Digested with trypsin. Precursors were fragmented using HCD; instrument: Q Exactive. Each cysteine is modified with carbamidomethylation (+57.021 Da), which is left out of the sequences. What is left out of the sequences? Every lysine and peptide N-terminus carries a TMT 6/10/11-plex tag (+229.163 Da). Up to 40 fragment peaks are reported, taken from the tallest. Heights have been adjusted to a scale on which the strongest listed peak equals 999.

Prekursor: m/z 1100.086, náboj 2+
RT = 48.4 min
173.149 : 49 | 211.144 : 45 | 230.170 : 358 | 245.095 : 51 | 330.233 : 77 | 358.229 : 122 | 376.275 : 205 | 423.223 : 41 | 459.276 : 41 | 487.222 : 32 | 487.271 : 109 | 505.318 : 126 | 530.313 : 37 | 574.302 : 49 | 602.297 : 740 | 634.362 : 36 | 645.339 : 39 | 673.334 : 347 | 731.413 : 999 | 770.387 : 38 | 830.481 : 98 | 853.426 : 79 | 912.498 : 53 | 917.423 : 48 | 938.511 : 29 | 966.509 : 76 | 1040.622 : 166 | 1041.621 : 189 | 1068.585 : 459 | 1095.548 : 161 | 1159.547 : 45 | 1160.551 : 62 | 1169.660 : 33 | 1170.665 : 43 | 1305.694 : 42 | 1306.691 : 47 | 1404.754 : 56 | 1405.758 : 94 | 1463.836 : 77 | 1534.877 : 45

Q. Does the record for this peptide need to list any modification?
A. Yes; oxidation on M6.

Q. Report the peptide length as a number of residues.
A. Its length is 15 residues.

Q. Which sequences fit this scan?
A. QEDAPM(ox)IEPLVPEEK
Estimated probability: 99%
Runners-up: nothing close

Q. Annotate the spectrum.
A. {"int(PL)": 211.144, "tag ion": 230.170, "int(PM(ox))": 245.095, "a1": 330.233, "b1": 358.229, "y1": 376.275, "a2": 459.276, "int(PM(ox)IE)": 487.222, "b2": 487.271, "y2": 505.318, "a3": 574.302, "b3": 602.297, "y3": 634.362, "a4": 645.339, "b4": 673.334, "y4": 731.413, "b5": 770.387, "y5": 830.481, "b6-CH4SO": 853.426, "b6": 917.423, "b7-CH4SO": 966.509, "y7": 1040.622, "y7 iso1": 1041.621, "b8-CH4SO": 1095.548, "b8": 1159.547, "b8 iso1": 1160.551, "y8": 1169.660, "y8 iso1": 1170.665, "b10-CH4SO": 1305.694, "b10-CH4SO iso1": 1306.691, "b11-CH4SO": 1404.754, "b11-CH4SO iso1": 1405.758}

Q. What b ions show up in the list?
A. b1, b2, b3, b4, b5, b6 and b8.

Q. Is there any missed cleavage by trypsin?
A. Zero missed sites.